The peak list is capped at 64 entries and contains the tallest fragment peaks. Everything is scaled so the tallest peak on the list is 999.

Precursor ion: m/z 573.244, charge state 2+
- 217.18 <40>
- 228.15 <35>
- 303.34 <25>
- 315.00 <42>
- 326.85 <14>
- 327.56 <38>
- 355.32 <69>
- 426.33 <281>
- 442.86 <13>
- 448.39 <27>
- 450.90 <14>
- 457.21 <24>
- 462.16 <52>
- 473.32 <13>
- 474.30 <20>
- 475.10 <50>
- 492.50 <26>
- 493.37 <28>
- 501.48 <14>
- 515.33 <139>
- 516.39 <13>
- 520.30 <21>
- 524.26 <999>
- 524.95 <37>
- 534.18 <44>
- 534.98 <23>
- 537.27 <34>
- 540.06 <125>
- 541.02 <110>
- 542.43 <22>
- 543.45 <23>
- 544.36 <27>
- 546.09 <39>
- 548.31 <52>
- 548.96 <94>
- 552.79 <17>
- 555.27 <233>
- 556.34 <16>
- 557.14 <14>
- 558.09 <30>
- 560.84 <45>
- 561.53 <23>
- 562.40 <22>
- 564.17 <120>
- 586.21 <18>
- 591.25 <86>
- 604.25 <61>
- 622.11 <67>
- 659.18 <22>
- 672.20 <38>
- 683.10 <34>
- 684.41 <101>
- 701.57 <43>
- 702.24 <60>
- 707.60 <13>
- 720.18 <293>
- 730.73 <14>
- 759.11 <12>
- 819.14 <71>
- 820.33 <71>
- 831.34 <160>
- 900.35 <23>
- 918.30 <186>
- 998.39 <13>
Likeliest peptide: VKVVEEM(ox)S(ph)E
Confidence in the match: 99%
Monoisotopic mass: 1144.4723 Da
Explained intensity: 65%
Species: Mus musculus
Measured neutral mass: 1144.473 Da
Peak identities:
* 217.18 = y_2-98
* 228.15 = b_2
* 315.00 = y_2
* 426.33 = b_4
* 462.16 = y_3
* 524.26 = parent-98(2+)
* 537.27 = b_5-18
* 555.27 = b_5
* 556.34 = b_5+i
* 564.17 = parent-18(2+)
* 591.25 = y_4
* 622.11 = y_5-98
* 684.41 = b_6
* 702.24 = y_5-18
* 720.18 = y_5
* 819.14 = y_6
* 820.33 = y_7-98
* 831.34 = b_7
* 918.30 = y_7
* 998.39 = b_8

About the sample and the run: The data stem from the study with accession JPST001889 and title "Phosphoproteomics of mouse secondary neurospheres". Taxonomy: Mus musculus. The study asks whether chitinase-like protein 3 (CHIL3), secreted by endothelial colony-forming cells, acts as a niche factor for neural stem cells. Mouse secondary neurospheres were cultured with recombinant CHIL3 or with control medium plus FGF-2 and EGF for 3 or 7 days, and their phosphoproteomes were compared by label-free nanoLC-MS/MS. The peptides come from proteins digested with trypsin. The instrument was LTQ Orbitrap. Fragment m/z values are accurate only to about 0.5.